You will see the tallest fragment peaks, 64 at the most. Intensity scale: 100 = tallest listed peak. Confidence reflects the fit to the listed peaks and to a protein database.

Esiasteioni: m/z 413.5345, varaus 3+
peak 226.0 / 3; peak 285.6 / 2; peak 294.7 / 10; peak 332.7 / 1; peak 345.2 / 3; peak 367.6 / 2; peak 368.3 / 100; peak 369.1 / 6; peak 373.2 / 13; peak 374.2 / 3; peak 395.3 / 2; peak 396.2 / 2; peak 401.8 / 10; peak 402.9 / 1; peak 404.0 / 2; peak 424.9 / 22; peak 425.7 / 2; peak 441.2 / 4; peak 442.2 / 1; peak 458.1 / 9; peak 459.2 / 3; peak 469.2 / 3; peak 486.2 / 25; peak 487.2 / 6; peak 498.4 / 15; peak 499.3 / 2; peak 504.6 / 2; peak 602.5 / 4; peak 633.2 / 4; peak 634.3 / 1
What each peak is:
| m/z | ion |
|---|---|
| 368.3 | y5++ |
| 486.2 | b4-H2O |
| 424.9 | y6++ |
| 498.4 | y7++ |
| 373.2 | b3-H2O |
| 294.7 | y4++ |
| 487.2 | b4-H2O M+1 |
| 441.2 | y3-H2O |
| 633.2 | b5-H2O |
| 226.0 | b2-H2O |
| 285.6 | y4-H2O++ |
| 442.2 | y3-H2O M+1 |
| 634.3 | b5-H2O M+1 |
Top hit: ENFLFEHFR (0.99)
Elemental formula: C59H79N15O15 | Theoretical neutral mass: 1237.5880 Da | Error: -5.1 ppm | Backbone bonds with an ion: 4 of 8 | Measured neutral mass: 1237.582 Da

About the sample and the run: The study profiles the proteome of Salmonella enterica serovar Typhimurium cells infected with the giant phage SPN3US. It compares them with an uninfected culture at 20 minutes post infection. Each sample's gel lane was cut into six slices that were analysed separately. Cells pelleted and boiled in SDS buffer; SDS-PAGE with six gel slices per lane; TCEP reduction, iodoacetamide alkylation, trypsin digestion; label-free HPLC-ESI-MS/MS on an LTQ Orbitrap Velos Pro. The protein sample was treated with trypsin for digestion. The peptides were measured on LTQ Orbitrap Velos. MS2 resolution: low (0.5 m/z tolerance).